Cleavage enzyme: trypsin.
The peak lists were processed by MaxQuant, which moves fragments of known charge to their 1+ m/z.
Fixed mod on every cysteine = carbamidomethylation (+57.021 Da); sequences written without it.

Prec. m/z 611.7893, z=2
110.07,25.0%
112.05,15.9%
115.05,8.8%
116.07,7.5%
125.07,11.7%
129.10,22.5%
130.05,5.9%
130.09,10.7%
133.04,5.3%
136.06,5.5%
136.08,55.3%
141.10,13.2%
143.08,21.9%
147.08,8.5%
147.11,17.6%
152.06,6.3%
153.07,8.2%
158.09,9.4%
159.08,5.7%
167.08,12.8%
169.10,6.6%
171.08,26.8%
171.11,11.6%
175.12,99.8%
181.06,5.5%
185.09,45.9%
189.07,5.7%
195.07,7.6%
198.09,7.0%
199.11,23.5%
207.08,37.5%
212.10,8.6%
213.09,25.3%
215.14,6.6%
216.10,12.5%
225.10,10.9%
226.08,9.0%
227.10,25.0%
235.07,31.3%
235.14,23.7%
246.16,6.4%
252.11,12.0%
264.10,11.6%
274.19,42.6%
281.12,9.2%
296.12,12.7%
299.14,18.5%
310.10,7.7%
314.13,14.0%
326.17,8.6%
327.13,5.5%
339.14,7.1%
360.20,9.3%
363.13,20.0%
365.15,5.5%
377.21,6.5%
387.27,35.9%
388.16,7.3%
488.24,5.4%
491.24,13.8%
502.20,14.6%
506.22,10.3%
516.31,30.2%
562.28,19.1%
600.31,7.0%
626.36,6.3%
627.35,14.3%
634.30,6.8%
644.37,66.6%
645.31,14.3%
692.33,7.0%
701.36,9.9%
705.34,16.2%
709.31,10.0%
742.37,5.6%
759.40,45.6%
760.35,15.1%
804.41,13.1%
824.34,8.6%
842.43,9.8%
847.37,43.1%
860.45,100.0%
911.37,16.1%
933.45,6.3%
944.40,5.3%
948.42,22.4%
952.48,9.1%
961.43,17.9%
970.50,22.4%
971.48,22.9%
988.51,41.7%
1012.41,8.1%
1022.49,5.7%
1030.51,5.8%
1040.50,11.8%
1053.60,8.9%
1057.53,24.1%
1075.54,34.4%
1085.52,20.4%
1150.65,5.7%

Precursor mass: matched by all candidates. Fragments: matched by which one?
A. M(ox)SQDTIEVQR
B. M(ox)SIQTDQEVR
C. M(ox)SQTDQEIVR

The answer is M(ox)SQTDQEIVR, option C. Ion matches (b and y): 7 for A, 5 for B and 11 for C.

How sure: 99%
Annotation: y1-NH3+ = 158.09 | b2-CH4SO+ = 171.08 | y1+ = 175.12 | int(SQ-H2O) = 198.09 | a2+ = 207.08 | int(SQ) = 216.10 | b2+ = 235.07 | y2+ = 274.19 | b3-CH4SO+ = 299.14 | b3+ = 363.13 | y3+ = 387.27 | y4+ = 516.31 | y5-H2O+ = 626.36 | y5-NH3+ = 627.35 | y5+ = 644.37 | y6-NH3+ = 742.37 | y6+ = 759.40 | y7-H2O+ = 842.43 | y7+ = 860.45 | y8-H2O+ = 970.50 | y8-NH3+ = 971.48 | y8+ = 988.51 | y9-H2O+ = 1057.53 | y9+ = 1075.54